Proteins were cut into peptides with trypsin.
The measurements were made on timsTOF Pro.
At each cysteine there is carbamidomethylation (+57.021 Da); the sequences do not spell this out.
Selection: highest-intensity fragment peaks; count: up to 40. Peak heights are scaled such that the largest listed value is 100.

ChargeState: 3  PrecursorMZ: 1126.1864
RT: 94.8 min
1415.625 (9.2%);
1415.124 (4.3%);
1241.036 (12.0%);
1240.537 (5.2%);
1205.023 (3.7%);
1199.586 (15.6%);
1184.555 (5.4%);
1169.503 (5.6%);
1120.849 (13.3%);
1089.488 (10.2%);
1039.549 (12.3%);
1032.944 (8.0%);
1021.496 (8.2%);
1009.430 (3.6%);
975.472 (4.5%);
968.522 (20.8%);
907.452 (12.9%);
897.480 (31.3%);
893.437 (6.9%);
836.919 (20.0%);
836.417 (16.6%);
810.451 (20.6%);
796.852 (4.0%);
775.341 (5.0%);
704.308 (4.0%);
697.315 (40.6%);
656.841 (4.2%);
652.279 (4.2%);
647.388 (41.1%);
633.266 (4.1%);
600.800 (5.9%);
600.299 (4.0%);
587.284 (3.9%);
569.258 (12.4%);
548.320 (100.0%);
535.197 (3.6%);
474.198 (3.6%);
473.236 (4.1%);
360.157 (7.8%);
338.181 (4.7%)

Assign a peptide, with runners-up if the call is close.
- NPIDEQPLNYDEYNPFDICAASYVPIYR (high)

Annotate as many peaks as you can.
338.181 -> y2, 360.157 -> int PFD, 473.236 -> int PFDI, 474.198 -> int NPFD, 548.320 -> y4, 569.258 -> b5, 600.299 -> y10(2+), 600.800 -> y10(2+) isotope, 633.266 -> int PFDIC, 647.388 -> y5, 656.841 -> y11(2+), 697.315 -> b6, 704.308 -> int PFDICA, 810.451 -> y6, 836.417 -> y14(2+), 836.919 -> y14(2+) isotope, 893.437 -> y15(2+), 897.480 -> y7, 907.452 -> b8, 968.522 -> y8, 1021.496 -> b9, 1039.549 -> y9, 1184.555 -> b10, 1199.586 -> y10

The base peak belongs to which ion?
The peak at m/z 548.320 is assigned to y4, which represents the last 4 residues (PIYR), charge 1+.

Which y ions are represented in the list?
y2, y4, y5, y6, y7, y8, y9, y10, y11, y14 and y15.

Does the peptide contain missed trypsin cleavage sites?
Missed cleavages: none.